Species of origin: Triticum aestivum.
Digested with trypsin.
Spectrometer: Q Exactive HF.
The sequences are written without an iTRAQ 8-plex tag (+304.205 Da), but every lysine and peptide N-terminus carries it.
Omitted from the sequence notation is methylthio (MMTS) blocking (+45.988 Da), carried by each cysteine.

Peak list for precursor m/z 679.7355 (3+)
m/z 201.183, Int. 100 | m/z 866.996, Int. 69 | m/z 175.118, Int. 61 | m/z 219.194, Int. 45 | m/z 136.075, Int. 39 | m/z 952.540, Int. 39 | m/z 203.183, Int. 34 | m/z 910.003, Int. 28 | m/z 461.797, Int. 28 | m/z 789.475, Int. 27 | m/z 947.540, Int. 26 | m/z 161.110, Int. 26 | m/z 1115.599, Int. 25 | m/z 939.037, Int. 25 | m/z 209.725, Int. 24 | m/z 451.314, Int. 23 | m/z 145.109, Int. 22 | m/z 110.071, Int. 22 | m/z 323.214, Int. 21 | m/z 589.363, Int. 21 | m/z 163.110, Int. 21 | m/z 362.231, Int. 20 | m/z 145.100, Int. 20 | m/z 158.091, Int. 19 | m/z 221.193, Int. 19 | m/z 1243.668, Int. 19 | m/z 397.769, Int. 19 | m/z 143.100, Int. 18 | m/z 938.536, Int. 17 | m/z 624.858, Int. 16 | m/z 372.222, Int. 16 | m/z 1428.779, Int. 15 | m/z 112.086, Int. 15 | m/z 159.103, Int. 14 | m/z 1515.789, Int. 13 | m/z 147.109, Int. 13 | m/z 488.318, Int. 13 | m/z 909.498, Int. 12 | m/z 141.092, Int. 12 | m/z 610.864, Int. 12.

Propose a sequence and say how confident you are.
GKQYYSITVLTR
Estimated confidence: 99%
Other contenders: none

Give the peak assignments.
175.118	y1
136.075	imm Y
952.540	y8
461.797	b3^2
789.475	y7
1115.599	y9
589.363	y5
362.231	b1
158.091	y1-NH3
1243.668	y10
397.769	b2^2
624.858	b5^2
372.222	y3-NH3
112.086	imm R-NH3
488.318	y4

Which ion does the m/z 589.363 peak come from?
m/z 589.363 is y5: the last 5 residues (TVLTR), charge 1+.

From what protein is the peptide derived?
Oxygen-evolving enhancer protein 2, chloroplastic (PSBP, Q00434), residues 196 to 207; the same sequence is also encoded elsewhere (other genes: 5).